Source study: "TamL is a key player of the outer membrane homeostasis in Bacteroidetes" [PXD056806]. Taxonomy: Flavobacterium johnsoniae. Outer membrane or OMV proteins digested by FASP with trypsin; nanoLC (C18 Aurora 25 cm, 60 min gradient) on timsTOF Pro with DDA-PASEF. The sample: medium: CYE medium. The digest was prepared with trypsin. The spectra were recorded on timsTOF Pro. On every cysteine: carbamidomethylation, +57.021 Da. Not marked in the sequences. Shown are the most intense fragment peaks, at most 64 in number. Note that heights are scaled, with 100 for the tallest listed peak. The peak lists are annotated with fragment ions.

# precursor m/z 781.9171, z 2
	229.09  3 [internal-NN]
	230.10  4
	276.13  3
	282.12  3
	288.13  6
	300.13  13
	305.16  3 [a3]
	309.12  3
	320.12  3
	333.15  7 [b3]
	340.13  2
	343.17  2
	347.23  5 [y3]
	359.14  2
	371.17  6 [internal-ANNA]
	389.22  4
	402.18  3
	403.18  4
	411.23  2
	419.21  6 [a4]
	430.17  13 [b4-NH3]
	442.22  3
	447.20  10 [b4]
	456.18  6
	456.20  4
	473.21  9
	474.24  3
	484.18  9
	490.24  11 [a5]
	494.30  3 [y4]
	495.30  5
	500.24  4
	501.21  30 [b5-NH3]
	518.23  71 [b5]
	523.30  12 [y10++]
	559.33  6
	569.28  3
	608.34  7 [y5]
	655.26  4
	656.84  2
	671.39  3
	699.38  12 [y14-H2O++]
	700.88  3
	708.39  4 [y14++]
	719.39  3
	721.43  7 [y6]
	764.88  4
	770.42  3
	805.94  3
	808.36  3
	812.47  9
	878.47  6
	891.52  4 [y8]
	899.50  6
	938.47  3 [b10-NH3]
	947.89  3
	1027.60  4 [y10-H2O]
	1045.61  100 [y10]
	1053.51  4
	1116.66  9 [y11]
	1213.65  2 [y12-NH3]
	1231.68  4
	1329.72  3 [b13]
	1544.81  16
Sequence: FANNAPGGIINFISK
Assignment confidence: very high
Chemical formula: C72H111N19O20; Monoisotopic mass: 1561.8253 Da; Precursor mass error: -3.6 ppm; Intensity explained: 65%; Bonds covered: 10 of 14; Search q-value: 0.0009; Observed mass: 1561.820 Da; Specificity: one end was not made by the enzyme